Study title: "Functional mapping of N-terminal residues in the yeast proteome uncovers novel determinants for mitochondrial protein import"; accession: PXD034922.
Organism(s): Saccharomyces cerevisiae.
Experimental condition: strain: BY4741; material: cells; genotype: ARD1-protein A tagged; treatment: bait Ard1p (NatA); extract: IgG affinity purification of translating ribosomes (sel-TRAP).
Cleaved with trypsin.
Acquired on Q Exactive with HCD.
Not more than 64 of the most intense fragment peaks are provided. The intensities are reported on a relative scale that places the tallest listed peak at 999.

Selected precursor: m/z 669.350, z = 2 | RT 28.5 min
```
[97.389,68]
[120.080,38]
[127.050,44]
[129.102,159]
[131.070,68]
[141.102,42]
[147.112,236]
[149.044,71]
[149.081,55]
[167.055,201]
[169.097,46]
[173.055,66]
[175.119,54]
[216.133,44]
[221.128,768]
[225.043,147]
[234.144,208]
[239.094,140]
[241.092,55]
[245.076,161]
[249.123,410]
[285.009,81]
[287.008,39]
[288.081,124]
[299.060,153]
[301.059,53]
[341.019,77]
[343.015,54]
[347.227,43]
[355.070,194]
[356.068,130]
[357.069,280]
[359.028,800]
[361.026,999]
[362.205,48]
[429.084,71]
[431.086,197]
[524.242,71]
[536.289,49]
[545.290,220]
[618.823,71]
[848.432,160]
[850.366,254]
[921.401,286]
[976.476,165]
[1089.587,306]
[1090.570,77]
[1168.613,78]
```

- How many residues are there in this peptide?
  A total of 11 residues.

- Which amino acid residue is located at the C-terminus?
  That is lysine (K).

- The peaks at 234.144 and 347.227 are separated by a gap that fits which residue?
  With a residue mass of 113.084, leucine or isoleucine (L/I) matches the gap of 113.083.

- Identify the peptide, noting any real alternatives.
  TFLQDKEELSK [secure, 99%]

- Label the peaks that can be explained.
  [(221.128, "a2+"), (249.123, "b2+"), (147.112, "y1+"), (545.290, "y9++"), (234.144, "y2+"), (848.432, "y7+"), (129.102, "y1-H2O+"), (618.823, "y10++"), (536.289, "y9-H2O++"), (362.205, "b3+"), (216.133, "y2-H2O+"), (347.227, "y3+"), (120.080, "imm F")]

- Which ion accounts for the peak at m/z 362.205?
  The peak at m/z 362.205 comes from b3+, that is, the first 3 residues (TFL), charge 1+.

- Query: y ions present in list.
  y1, y2, y3, y7, y9 and y10.

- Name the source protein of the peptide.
  N-terminal acetyltransferase A complex subunit NAT1 (NAT1, P12945), residues 317 to 327.

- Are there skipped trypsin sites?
  The missed-cleavage count is 1, with no cut after K6.